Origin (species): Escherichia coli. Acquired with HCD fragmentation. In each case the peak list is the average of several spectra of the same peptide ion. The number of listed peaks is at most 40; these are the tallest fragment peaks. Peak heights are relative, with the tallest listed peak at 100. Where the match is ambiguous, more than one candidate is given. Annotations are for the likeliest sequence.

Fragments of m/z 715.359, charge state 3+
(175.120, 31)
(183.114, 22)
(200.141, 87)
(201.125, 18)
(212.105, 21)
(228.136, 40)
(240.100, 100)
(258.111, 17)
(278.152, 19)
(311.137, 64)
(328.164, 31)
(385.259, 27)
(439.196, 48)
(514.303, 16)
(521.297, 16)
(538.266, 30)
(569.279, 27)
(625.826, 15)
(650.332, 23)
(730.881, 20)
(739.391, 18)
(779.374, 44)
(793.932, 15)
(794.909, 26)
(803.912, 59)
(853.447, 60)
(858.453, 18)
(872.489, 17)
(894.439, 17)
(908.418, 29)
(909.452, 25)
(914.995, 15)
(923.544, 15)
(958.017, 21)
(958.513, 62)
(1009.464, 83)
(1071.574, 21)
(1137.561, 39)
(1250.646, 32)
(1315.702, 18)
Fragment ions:
| m/z | ion |
|---|---|
| 175.120 | y1+ +R |
| 650.332 | y5+ |
| 779.374 | y6+ +E |
| 908.418 | y7+ +E |
| 1009.464 | y8+ +T |
| 1137.561 | y9+ +K |
| 569.279 | y9++ |
| 1250.646 | y10+ +L |
| 625.826 | y10++ |
| 739.391 | y12++ +QV |
| 803.912 | y13++ +E |
| 853.447 | y14++ +V |
| 240.100 | b2+ +Q[Gln->pyro-Glu]Q |
| 311.137 | b3+ +A |
| 439.196 | b4+ +Q |
| 538.266 | b5+ +V |
| 894.439 | b8+ +EQV |
| 730.881 | y12-NH3++ |
| 794.909 | y13-H2O++ |
| 212.105 | a2+ |
| 200.141 | int. QV-CO |
| 228.136 | int. QV |
| 258.111 | int. EQ |
| 328.164 | int. QAQ |
Putative peptide: Q[Gln->pyro-Glu]QAQVEQVLKTEEEQFAR (secure)
Elemental formula: C92H146N26O33
Share of listed intensity explained: 73%
Protein match: Alanine--tRNA ligase (alaS, P00957)
Location: 352-369
Protein's organism: Escherichia coli
Order taken from the database: Q1-Q2, Q7-V8, E14-A17